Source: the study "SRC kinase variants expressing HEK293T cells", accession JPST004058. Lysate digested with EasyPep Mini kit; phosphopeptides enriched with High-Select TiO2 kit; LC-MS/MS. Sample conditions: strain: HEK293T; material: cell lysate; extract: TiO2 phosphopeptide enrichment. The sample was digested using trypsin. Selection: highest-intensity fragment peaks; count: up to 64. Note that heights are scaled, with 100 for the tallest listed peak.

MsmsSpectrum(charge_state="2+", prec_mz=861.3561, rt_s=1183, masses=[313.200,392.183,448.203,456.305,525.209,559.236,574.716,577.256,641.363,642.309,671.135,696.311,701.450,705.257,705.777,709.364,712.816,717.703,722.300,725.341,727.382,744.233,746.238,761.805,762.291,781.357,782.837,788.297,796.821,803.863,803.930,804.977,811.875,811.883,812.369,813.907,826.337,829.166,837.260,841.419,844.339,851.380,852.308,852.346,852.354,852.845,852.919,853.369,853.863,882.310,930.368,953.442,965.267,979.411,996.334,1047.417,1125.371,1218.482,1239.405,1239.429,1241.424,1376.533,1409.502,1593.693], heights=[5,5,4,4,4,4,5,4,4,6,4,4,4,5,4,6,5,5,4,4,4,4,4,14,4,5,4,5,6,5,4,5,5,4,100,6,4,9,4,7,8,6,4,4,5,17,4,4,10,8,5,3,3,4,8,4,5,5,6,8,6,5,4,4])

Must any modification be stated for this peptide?
Yes, the peptide carries phosphorylation on S10.

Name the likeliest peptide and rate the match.
AQLGINEDHS[+79.9663]EGDEK
Match probability: 99%

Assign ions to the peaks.
mz,ion
448.20,y4
577.26,y5
744.23,y6
996.33,y8
1125.37,y9
1239.41,y10
1409.50,y12
705.26,y12++
761.81,y13++
841.42,b8
788.30,b14++
559.24,y5-H2O
712.82,y13-H3PO4++
709.36,b7-NH3
812.37,p-H3PO4++
852.35,p-H2O++
852.85,p-NH3++

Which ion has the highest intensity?
That peak, m/z 812.369, is p-H3PO4++: the whole peptide after loss of phosphoric acid.

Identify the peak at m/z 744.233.
m/z 744.233: y6, the last 6 residues (SEGDEK), charge 1+.

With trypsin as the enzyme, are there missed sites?
Zero.